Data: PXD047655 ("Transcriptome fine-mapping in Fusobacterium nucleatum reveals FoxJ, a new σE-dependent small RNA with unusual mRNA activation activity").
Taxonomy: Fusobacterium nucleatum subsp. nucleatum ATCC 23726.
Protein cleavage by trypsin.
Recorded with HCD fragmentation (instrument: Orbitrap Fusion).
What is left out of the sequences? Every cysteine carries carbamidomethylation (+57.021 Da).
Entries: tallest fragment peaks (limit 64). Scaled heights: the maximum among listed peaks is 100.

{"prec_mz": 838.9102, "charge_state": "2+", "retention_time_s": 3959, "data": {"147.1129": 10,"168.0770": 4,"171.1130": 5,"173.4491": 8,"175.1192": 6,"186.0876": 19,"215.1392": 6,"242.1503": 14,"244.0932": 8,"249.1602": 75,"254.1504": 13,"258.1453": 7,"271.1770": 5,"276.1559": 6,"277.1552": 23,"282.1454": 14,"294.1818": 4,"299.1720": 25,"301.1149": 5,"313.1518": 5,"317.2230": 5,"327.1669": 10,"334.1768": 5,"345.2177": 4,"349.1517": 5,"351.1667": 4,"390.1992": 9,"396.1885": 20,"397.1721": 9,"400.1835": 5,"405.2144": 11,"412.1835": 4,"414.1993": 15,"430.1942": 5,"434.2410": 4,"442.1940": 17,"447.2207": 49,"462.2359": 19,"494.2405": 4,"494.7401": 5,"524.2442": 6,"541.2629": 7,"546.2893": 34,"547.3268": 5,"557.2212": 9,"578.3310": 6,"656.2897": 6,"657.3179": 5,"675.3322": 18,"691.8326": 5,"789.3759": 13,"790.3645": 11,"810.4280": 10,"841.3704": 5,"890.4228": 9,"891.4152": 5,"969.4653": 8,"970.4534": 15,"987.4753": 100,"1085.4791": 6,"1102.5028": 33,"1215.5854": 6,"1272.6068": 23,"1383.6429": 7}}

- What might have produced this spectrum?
  YLQGIDPTNEVGNEK
Probability: 99%
Close rivals: none

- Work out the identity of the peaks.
  y9: 987.4753
a2: 249.1602
y4: 447.2207
y5: 546.2893
y10: 1102.5028
int LQG: 299.1720
y12: 1272.6068
b2: 277.1552
b4: 462.2359
int QG: 186.0876
y6: 675.3322
int PTNE: 442.1940
int QGID: 414.1993
y9-NH3: 970.4534
int LQ: 242.1503
y7: 789.3759
b3: 405.2144
y1: 147.1129
y3: 390.1992
y8: 890.4228
y9-H2O: 969.4653
int NE: 244.0932
int PTNEV: 541.2629
y2-H2O: 258.1453
y2: 276.1559
y11: 1215.5854
y10-NH3: 1085.4791
y4-NH3: 430.1942
y13-H2O²⁺: 691.8326
y9²⁺ M+1: 494.7401
int PTN: 313.1518
int GNE: 301.1149
int GI: 171.1130
y6-H2O: 657.3179
int NEVG: 400.1835
y9²⁺: 494.2405
a4: 434.2410

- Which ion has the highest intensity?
  m/z 987.4753 corresponds to y9, i.e. the last 9 residues (PTNEVGNEK), charge 1+.

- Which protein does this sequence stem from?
  Nucleotide sugar dehydrogenase (wbtE, D5RFH2), residues 43 to 57.

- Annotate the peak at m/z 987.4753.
  At m/z 987.4753 the ion is y9, which denotes the last 9 residues (PTNEVGNEK), charge 1+.